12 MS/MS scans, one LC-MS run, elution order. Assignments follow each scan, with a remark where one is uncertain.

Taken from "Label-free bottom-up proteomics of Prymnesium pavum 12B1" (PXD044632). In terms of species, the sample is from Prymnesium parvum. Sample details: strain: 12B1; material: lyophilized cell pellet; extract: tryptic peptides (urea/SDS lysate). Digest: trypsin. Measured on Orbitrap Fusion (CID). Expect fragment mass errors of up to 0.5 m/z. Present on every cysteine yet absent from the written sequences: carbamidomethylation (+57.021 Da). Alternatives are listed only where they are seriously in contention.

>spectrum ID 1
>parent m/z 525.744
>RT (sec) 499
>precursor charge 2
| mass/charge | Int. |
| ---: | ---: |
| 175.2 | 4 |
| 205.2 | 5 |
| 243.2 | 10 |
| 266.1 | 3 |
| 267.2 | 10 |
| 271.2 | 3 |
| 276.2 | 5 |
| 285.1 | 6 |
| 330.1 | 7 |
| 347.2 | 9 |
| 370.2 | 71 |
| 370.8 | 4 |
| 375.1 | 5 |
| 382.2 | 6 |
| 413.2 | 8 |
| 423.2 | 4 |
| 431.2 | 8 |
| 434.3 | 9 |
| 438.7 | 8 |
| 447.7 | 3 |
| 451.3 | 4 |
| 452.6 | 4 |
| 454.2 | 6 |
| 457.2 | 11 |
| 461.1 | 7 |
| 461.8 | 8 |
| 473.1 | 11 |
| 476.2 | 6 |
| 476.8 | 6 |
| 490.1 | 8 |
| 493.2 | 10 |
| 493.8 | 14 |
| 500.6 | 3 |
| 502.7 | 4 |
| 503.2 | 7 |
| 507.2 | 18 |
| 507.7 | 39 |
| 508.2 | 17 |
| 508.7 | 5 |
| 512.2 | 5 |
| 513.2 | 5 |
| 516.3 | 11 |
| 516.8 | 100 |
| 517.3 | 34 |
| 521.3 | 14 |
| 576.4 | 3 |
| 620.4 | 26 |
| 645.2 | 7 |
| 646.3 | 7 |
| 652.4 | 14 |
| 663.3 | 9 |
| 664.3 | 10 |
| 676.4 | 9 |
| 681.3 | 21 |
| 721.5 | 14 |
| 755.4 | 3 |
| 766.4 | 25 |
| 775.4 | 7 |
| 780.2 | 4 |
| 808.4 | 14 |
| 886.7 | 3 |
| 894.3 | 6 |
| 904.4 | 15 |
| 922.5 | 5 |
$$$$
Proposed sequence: [Formyl]-KQNMSSAEK
Confidence: 80%
Peaks accounted for:
516.8 precursor-H2O 2+
766.4 y7
904.4 b8
521.3 y5
652.4 y6
267.2 b2-H2O
434.3 y4
347.2 y3
775.4 b7
330.1 y3-NH3
285.1 b2
382.2 b3-NH3
276.2 y2
512.2 b4-H2O
447.7 y8 2+

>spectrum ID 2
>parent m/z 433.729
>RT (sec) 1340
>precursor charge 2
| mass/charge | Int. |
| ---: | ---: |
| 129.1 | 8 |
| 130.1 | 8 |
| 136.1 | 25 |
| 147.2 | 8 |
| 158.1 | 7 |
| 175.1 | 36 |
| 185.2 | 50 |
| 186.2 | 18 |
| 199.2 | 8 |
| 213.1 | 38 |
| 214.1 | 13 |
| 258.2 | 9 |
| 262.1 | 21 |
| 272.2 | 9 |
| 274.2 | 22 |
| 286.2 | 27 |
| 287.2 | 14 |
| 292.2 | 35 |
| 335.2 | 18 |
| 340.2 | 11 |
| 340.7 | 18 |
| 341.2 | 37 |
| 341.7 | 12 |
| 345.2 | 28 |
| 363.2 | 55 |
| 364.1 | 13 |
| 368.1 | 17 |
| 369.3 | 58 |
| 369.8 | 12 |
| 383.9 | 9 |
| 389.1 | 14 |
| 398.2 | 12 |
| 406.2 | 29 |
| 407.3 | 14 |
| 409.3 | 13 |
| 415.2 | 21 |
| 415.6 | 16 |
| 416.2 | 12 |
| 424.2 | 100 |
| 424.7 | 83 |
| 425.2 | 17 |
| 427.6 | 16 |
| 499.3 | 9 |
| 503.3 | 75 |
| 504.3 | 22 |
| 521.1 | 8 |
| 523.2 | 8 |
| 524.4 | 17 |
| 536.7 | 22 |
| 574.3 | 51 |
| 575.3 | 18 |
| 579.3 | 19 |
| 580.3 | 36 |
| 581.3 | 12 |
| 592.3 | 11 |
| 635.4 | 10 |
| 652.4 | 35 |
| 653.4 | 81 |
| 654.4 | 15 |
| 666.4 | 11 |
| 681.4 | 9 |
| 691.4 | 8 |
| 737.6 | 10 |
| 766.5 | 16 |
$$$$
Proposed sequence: AGYAASAVR isolated at M+1
Confidence: 99%
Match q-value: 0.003
Peaks accounted for:
424.2 precursor-H2O 2+
503.3 y5
369.3 y7 2+
363.2 b4
574.3 y6
175.1 y1
292.2 b3
345.2 y3
136.1 imm Y
274.2 y2
504.3 y5 13C
415.2 y4-NH3
575.3 y6 13C
364.1 b4 13C
592.3 b7
691.4 b8
129.1 b2
521.1 b6
158.1 y1-NH3

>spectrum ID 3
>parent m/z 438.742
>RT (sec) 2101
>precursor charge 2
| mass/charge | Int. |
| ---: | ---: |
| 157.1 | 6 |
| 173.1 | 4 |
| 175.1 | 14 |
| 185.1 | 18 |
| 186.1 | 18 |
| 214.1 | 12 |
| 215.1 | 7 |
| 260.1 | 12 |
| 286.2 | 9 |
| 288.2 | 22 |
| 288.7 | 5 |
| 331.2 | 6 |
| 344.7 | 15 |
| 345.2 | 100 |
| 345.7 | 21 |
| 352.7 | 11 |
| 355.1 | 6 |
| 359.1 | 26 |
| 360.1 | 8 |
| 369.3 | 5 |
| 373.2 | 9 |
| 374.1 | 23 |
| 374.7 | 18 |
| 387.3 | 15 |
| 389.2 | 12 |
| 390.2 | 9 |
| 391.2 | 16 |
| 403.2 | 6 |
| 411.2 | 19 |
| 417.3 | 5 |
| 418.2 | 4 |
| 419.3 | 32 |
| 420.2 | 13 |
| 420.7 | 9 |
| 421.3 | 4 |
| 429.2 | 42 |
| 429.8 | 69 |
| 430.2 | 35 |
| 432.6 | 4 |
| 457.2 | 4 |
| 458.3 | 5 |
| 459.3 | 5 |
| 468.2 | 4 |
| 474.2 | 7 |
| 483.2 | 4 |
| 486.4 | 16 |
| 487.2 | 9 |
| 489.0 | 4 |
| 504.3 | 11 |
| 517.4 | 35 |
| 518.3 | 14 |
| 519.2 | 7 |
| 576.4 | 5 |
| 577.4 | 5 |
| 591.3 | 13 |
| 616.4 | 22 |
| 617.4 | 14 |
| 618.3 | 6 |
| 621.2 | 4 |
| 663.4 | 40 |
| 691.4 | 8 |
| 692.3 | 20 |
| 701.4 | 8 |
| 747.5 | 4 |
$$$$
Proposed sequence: GAMVQTLR isolated at M+1
Confidence: 99%
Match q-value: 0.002
Peaks accounted for:
429.2 precursor-H2O 2+
517.4 y4
359.1 b4
616.4 y5
288.2 y2
175.1 y1
518.3 y4 13C
389.2 y3
260.1 b3
701.4 b7
360.1 b4 13C
157.1 y1-H2O
331.2 a4
459.3 a5
747.5 y6

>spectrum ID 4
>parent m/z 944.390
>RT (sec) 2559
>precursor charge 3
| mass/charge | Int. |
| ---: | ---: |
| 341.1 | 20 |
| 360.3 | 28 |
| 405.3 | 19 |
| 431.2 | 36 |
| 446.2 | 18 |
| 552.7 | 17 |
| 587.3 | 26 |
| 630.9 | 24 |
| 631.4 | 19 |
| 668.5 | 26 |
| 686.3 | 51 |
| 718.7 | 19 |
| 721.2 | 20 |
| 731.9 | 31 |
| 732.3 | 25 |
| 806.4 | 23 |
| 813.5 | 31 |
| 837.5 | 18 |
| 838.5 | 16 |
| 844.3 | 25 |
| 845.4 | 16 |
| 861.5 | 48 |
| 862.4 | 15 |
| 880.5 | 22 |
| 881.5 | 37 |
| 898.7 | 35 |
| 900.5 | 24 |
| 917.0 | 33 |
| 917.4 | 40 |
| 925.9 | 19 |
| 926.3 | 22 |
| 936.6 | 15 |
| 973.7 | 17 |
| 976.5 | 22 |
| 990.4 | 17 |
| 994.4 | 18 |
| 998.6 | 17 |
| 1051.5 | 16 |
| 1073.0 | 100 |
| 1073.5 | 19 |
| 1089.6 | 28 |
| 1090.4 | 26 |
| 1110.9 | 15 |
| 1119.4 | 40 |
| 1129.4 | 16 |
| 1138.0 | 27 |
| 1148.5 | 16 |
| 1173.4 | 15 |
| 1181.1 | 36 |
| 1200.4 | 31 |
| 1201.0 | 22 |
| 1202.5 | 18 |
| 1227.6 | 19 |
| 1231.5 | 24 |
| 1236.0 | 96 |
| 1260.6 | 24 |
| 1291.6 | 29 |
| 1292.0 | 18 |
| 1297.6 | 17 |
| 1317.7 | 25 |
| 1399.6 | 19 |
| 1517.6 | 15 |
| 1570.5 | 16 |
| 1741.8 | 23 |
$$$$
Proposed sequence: CAQAYEQCGGKDSDGNPWGTKDEEK isolated at M+1
Confidence: 90%
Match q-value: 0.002
Peaks accounted for:
1236.0 y22 2+
1119.4 y20 2+
431.2 b4
1200.4 y21 2+
731.9 y13 2+
360.3 b3
1089.6 y9
630.9 y11 2+
1260.6 y11
806.4 y7
1741.8 b16
405.3 y3
994.4 b8-NH3
990.4 y18 2+
1051.5 b9-NH3

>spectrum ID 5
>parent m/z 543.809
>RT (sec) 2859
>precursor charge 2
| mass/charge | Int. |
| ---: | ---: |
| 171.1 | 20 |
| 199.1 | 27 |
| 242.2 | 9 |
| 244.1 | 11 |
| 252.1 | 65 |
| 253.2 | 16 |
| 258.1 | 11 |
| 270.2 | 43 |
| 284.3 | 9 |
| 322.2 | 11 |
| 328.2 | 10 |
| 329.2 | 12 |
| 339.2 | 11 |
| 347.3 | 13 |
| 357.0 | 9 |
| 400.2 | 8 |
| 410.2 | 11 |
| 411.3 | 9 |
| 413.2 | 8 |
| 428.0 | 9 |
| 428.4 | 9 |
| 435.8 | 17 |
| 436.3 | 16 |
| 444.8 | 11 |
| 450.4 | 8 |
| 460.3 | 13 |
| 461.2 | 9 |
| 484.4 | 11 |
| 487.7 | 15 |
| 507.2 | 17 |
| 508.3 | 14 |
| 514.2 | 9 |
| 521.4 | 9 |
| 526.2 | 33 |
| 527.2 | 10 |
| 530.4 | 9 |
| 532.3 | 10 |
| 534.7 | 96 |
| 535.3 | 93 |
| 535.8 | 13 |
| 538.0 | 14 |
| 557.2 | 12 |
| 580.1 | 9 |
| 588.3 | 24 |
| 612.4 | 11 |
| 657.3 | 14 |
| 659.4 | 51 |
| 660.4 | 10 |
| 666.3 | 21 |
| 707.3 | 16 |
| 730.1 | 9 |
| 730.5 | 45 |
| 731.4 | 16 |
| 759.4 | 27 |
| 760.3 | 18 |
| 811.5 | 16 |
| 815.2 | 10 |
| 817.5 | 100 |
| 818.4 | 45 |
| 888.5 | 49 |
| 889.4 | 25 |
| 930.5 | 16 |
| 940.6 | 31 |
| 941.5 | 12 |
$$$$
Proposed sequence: [Formyl]-KLSAAQLAEK
Confidence: 90%
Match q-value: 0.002
Peaks accounted for:
817.5 y8
534.7 precursor-H2O 2+
252.1 b2-H2O
659.4 y6
818.4 y8 13C
730.5 y7
270.2 b2
940.6 b9
588.3 y5
811.5 b8
731.4 y7 13C
930.5 y9
347.3 y3
460.3 y4
329.2 a3 or y3-H2O
941.5 b9 13C
410.2 b4-H2O
339.2 b3-H2O
258.1 y2-H2O
660.4 y6 13C
242.2 a2
400.2 a4 or y8-H2O 2+

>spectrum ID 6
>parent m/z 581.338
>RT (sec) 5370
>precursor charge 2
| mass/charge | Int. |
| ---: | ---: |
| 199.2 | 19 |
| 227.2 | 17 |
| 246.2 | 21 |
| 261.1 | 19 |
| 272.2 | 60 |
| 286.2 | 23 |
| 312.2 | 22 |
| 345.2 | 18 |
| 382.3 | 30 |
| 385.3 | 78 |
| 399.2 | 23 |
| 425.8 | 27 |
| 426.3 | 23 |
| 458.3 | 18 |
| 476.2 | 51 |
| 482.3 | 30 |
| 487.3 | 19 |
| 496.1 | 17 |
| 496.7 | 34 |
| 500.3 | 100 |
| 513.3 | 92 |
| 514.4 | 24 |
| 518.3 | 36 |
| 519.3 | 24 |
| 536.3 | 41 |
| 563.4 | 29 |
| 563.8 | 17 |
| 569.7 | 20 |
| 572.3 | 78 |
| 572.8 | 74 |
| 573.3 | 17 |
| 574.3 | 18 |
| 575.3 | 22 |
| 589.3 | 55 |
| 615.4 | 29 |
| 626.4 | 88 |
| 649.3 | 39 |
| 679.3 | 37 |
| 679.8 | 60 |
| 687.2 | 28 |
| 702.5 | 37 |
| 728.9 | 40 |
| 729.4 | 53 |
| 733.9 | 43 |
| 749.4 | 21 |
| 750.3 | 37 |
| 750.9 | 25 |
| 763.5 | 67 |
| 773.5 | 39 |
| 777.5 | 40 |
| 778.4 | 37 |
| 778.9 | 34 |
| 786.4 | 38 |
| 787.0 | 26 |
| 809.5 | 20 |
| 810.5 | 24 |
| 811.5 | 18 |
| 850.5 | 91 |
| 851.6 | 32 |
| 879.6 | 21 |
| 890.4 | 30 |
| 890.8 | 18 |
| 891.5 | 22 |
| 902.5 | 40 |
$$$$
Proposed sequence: [Formyl]-VALSHLQLPR
Confidence: 85%
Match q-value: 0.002
Peaks accounted for:
513.3 y4
850.5 y7
626.4 y5
385.3 y3
572.3 precursor-H2O 2+
763.5 y6
272.2 y2
536.3 b5
777.5 b7
649.3 b6
518.3 b5-H2O or y9 2+
851.6 y7 13C
482.3 y8 2+
382.3 y6 2+
425.8 y7 2+
514.4 y4 13C
399.2 b4
312.2 b3
749.4 a7
199.2 b2

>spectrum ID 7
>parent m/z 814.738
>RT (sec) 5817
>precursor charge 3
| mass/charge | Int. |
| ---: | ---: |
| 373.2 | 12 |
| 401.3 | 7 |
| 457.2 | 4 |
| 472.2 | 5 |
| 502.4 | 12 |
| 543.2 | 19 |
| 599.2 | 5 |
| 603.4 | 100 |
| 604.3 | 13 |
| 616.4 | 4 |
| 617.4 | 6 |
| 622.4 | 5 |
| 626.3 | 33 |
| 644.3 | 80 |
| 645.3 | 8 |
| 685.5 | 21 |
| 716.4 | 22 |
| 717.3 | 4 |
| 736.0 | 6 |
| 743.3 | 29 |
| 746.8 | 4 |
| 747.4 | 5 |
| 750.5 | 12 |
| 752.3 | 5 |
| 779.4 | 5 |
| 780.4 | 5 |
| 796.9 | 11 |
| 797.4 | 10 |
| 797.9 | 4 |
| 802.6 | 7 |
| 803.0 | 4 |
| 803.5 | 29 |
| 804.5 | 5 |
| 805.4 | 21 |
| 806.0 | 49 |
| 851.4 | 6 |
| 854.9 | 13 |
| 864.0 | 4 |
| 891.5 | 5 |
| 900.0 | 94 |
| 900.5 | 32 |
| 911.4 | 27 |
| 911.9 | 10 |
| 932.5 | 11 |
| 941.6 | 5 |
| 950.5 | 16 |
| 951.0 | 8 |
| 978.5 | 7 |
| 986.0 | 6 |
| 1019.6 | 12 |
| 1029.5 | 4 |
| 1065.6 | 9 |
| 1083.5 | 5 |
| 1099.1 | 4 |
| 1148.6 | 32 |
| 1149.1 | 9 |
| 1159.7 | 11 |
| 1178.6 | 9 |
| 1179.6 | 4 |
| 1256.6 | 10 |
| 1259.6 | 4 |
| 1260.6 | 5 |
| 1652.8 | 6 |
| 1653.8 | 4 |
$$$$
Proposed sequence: EEAAAATPPPPVEYSESLPM[Oxidation]LVK
Confidence: 95%
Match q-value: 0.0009
Peaks accounted for:
603.4 y5
900.0 y16 2+
644.3 b7
626.3 b7-H2O
1148.6 b22 2+
803.5 y7
911.4 b18-H2O 2+
716.4 y6
543.2 b6
950.5 y17 2+
854.9 b17-H2O 2+
604.3 y5 13C
373.2 a4
1019.6 y9
932.5 y8
645.3 b7 13C
401.3 b4
986.0 y18 2+
851.4 y15 2+
1083.5 y21-H2O 2+
472.2 b5
804.5 y7 13C
941.6 y17-H2O 2+
1260.6 b13
746.8 b15-H2O 2+
864.0 b17 2+
616.4 a7
803.0 y14 2+
717.3 y6 13C
1099.1 b21 2+

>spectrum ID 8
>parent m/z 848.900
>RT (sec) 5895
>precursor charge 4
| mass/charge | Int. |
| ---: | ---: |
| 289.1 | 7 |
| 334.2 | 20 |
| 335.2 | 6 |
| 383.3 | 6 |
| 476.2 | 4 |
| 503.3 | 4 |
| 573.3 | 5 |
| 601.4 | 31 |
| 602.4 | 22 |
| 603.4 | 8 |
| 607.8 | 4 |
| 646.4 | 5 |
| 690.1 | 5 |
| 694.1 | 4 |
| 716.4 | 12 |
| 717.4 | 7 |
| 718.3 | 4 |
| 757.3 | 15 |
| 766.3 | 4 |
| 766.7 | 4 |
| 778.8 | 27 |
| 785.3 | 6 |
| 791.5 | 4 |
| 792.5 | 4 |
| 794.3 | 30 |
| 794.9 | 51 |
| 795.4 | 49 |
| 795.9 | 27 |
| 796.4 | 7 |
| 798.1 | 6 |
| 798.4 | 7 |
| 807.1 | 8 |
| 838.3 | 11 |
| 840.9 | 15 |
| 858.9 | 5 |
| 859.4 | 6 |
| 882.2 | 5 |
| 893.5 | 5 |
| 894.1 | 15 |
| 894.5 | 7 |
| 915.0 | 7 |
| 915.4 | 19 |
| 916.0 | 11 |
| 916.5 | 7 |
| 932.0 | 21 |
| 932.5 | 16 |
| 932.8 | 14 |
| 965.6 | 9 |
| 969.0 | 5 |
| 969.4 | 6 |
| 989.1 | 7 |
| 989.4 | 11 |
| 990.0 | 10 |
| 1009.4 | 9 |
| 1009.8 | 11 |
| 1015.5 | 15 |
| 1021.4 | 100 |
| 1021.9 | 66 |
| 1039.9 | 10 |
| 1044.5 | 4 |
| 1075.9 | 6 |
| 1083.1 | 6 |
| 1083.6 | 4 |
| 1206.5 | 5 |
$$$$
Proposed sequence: unidentified

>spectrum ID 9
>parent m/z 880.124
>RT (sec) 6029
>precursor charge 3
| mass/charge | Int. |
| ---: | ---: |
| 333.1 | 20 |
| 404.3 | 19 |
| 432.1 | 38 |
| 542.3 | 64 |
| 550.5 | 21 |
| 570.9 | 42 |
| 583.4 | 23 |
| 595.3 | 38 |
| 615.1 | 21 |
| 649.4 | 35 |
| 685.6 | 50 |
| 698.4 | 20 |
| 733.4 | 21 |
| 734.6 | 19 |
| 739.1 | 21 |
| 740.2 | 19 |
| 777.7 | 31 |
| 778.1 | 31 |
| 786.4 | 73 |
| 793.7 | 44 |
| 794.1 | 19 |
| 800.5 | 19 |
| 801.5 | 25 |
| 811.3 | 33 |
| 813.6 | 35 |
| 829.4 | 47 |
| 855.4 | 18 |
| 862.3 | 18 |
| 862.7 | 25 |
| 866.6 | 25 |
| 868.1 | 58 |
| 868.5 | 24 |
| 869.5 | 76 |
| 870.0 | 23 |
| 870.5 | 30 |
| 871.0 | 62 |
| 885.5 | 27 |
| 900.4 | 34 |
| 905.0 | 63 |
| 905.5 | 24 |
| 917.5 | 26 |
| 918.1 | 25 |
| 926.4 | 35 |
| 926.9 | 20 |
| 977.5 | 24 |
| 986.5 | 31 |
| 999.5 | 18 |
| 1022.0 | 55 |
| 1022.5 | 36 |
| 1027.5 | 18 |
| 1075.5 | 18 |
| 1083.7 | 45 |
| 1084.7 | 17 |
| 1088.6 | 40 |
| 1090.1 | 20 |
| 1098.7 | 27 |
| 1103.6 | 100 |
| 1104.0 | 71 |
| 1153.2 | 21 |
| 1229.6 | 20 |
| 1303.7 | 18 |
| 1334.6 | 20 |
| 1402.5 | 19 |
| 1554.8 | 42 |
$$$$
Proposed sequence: AFNVYAYAPHSIYGPTVTPVATGIK isolated at M+1
Confidence: 99%
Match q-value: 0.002
Peaks accounted for:
1103.6 y21 2+
869.5 y17 2+
786.4 y8
542.3 y11 2+
905.0 y18 2+
868.1 b16-H2O 2+
1022.0 y20 2+
685.6 y7
829.4 b7
1083.7 y11
570.9 y12 2+
1554.8 b14
432.1 b4
595.3 b5
926.4 b17 2+
900.4 b8
778.1 b14 2+
986.5 y19 2+ or y10
885.5 y9
917.5 b17-H2O 2+
868.5 y9-NH3 or b16-NH3 2+
1153.2 y22 2+
1334.6 b12
333.1 b3
404.3 a4
1075.5 b20 2+
1303.7 y13
1084.7 y11 13C

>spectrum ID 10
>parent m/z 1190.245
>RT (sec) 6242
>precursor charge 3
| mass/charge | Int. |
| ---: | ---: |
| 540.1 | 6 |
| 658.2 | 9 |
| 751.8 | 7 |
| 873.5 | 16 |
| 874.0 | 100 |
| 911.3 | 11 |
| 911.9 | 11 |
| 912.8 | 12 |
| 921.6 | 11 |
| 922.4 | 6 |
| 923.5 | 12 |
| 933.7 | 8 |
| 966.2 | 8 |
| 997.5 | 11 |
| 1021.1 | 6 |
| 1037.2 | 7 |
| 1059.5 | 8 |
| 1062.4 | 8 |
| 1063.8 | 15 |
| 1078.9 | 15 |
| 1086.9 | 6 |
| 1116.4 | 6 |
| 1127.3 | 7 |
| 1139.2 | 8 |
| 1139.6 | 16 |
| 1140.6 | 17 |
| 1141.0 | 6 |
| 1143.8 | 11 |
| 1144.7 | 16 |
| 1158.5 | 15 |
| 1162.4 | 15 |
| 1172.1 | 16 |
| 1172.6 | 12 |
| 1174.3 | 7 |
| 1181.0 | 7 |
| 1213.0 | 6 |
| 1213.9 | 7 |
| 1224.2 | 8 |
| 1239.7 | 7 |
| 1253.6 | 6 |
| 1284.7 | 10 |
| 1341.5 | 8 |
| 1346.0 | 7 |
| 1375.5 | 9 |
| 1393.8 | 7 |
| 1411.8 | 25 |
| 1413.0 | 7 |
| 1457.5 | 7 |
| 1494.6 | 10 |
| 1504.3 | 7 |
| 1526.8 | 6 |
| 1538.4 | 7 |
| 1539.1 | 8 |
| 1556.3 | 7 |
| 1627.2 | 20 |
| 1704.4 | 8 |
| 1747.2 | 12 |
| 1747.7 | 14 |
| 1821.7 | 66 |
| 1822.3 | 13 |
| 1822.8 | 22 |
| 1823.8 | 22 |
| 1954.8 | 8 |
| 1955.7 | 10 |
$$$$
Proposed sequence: LKTGEESGAADGPDDDLGIEADPAVFGGEVVQIPAK isolated at M+1
Confidence: 90%
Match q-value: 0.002
Peaks accounted for:
1411.8 y14
1627.2 b33 2+
873.5 b9
1144.7 y11
1078.9 b22 2+
923.5 y9-NH3
912.8 b19-H2O 2+ or b19-NH3 2+
997.5 y10
921.6 b19 2+
658.2 b6 or y13 2+
1059.5 b11
1457.5 b30 2+
1393.8 y14-H2O
1526.8 y15
1116.4 b12

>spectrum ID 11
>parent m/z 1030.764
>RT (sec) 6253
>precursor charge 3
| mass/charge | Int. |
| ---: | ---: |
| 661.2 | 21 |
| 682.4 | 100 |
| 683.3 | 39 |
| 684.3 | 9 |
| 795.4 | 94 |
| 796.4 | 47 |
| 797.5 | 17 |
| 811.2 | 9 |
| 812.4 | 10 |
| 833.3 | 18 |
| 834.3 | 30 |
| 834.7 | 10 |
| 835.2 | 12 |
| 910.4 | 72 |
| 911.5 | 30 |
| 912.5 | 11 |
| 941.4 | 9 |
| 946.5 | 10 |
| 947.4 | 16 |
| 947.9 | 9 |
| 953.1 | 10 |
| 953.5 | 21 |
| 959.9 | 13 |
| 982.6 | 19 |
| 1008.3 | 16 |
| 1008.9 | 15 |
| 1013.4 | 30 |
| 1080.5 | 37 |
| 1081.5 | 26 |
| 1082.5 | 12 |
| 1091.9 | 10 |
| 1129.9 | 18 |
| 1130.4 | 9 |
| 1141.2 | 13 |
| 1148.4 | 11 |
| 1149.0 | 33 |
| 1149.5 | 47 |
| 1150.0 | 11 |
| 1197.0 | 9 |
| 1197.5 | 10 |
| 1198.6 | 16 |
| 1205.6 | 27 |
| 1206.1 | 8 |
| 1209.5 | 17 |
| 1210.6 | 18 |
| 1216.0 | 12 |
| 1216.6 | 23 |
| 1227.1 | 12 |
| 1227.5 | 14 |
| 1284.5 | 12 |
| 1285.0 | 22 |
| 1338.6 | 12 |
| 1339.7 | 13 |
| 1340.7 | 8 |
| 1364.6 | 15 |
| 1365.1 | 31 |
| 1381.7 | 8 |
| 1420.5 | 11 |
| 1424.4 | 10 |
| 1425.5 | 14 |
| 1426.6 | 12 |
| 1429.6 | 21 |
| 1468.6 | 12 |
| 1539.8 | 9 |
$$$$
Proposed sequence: SFECDGDTYVLDKAEEEGIDLPYSCR + a sodium ion in place of a proton (+21.982 Da) (site open)
Confidence: 90%
Peaks accounted for:
682.4 y5
795.4 y6
910.4 y7
796.4 y6 13C
683.3 y5 13C
1080.5 y9
911.5 y7 13C
1081.5 y9 13C
661.2 b5
1129.9 y19 2+
833.3 b7
1209.5 y10
1364.6 y23 2+
1339.7 y11 13C
1338.6 y11
1148.4 b20 2+
812.4 b14 2+
947.9 y16 2+
941.4 b16 2+

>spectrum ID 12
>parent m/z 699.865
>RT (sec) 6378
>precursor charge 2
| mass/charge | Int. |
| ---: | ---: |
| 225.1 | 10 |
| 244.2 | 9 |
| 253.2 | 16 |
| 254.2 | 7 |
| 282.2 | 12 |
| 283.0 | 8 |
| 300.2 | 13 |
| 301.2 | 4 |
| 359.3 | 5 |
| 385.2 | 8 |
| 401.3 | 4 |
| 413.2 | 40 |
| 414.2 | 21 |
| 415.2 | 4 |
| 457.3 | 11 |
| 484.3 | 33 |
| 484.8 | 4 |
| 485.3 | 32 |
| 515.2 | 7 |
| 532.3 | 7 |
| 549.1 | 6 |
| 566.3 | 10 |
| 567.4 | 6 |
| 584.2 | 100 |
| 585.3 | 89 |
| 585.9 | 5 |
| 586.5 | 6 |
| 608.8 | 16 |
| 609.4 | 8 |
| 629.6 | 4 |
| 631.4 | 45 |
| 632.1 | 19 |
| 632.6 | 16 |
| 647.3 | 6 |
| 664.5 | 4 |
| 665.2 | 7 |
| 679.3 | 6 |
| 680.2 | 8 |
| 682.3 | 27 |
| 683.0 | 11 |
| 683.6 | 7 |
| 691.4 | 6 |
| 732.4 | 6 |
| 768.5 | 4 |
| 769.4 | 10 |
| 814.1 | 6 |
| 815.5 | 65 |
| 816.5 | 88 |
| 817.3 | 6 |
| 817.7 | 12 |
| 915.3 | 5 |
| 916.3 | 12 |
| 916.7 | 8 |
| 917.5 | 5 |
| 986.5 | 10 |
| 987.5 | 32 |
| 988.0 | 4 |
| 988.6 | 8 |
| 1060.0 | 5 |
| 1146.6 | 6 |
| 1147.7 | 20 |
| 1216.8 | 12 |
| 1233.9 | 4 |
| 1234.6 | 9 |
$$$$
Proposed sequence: [Formyl]-LTGIAFALPFSSF
Confidence: 90%
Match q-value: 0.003
Peaks accounted for:
584.2 y5
815.5 b8
631.4 b6
413.2 b4
484.3 b5
253.2 y2
300.2 b3
282.2 b3-H2O
225.1 b2-H2O
986.5 y9
566.3 y5-H2O
385.2 a4
679.3 y6-H2O
1146.6 b11
768.5 y7